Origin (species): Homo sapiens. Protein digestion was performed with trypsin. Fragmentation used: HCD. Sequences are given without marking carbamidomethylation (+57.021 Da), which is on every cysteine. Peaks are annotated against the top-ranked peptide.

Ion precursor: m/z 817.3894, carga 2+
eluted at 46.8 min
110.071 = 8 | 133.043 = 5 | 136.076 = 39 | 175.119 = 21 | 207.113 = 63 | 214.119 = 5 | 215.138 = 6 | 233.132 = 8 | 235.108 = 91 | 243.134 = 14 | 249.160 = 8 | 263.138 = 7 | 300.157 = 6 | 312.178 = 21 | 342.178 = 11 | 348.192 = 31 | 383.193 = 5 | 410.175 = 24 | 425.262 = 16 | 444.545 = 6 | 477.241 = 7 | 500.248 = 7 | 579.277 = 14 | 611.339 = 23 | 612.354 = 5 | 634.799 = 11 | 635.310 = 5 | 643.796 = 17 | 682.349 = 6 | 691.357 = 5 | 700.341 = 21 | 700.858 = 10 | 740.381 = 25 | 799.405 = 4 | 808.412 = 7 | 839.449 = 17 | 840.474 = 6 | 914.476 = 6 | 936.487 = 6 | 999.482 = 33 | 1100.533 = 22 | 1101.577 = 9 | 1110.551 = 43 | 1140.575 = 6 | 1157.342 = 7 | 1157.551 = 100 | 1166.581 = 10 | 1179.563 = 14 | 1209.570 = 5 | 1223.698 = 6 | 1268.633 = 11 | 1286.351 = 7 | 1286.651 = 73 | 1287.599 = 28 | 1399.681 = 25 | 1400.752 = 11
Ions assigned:
175.119	y(1) +R
312.178	y(2) +H
425.262	y(3) +L
611.339	y(4) +W
740.381	y(5) +E
839.449	y(6) +V
999.482	y(7) +C
500.248	y(7)^2+
1100.533	y(8) +T
1157.551	y(9) +G
579.277	y(9)^2+
643.796	y(10)^2+ +E
1399.681	y(11) +L
700.341	y(11)^2+
235.108	b(2) +AY
348.192	b(3) +L
477.241	b(4) +E
635.310	b(6) +GT
634.799	y(10)-18^2+
207.113	a(2)
215.138	internal LE-28
243.134	internal LE
300.157	internal LEG
110.071	H immonium
133.043	C(cam) immonium
136.076	Y immonium
Peptide: AYLEGTCVEWLHR 99%
Molecular formula: C73H108N20O21S; Calculated mass: 1632.7719 Da; Share of listed intensity explained: 64%; Bonds covered: 11 of 12; Species: Homo sapiens; Neutral mass: 1632.764 Da